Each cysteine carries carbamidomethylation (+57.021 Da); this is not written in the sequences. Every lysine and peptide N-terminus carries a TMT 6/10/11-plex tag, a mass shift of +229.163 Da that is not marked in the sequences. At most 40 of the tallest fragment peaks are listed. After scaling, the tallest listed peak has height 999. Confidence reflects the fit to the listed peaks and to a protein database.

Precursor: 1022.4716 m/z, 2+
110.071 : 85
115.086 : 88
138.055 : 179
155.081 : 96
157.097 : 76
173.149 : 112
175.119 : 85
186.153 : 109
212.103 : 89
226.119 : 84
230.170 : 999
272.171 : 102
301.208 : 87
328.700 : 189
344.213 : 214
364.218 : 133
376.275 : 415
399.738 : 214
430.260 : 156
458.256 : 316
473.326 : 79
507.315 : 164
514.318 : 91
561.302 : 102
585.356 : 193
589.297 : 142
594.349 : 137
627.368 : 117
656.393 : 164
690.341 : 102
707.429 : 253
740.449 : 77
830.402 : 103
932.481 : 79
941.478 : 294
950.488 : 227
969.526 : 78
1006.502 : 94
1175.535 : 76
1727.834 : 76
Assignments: y1 376.275 | y2 507.315 | y3 594.349 | y4 707.429 | y6 969.526 | b1 344.213 | b2 458.256 | b3 589.297 | b4 690.341 | b6-H3PO4 830.402 | a2 430.260 | a3 561.302 | cleaved tag 230.170
Possible identities:
  NNMTAS(+79.97)M(+15.99)FDLSMK, highly likely, 95%
PTMs: phosphorylation on S6 and oxidation on M7
Monoisotopic mass: 2042.9282 Da
Error: +0.2 ppm
Matched intensity: 49%
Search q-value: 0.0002
Measured neutral mass: 2042.929 Da

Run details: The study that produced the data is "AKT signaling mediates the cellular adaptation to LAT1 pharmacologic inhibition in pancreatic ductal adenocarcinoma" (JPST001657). Derived from Homo sapiens. The protease used was trypsin. Data were collected on Q Exactive.